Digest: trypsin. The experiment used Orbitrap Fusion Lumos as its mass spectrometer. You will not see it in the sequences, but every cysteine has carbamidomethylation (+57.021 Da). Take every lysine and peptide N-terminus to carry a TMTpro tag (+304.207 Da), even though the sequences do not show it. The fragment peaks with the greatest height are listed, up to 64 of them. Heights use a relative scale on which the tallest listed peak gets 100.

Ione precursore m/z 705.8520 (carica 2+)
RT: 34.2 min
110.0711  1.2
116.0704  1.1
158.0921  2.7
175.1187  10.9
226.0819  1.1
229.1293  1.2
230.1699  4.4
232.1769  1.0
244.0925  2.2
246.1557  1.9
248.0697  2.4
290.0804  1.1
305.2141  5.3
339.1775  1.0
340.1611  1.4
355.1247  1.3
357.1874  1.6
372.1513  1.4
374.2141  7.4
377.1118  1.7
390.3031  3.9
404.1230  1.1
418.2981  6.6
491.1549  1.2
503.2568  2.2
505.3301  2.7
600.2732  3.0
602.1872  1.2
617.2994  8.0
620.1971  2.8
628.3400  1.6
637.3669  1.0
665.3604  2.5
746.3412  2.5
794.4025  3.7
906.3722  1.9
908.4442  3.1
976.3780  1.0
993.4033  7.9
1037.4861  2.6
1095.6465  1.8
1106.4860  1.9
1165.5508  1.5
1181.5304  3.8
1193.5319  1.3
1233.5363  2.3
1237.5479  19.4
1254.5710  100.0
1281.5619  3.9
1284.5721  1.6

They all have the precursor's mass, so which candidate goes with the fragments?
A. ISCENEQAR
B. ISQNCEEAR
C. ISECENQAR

A, peptide ISCENEQAR.

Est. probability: 99%
Fragment matches: 158.0921 -> y1-NH3, 175.1187 -> y1, 229.1293 -> y2-NH3, 246.1557 -> y2, 305.2141 -> whole tag, 357.1874 -> y3-NH3, 372.1513 -> internal-NEQ, 374.2141 -> y3, 377.1118 -> internal-SCE, 390.3031 -> a1, 404.1230 -> internal-CEN, 418.2981 -> b1, 491.1549 -> internal-SCEN, 503.2568 -> y4, 505.3301 -> b2, 600.2732 -> y5-NH3, 617.2994 -> y5, 637.3669 -> a3, 665.3604 -> b3, 746.3412 -> y6, 794.4025 -> b4, 906.3722 -> y7, 908.4442 -> b5, 976.3780 -> y8-NH3, 993.4033 -> y8, 1037.4861 -> b6, 1165.5508 -> b7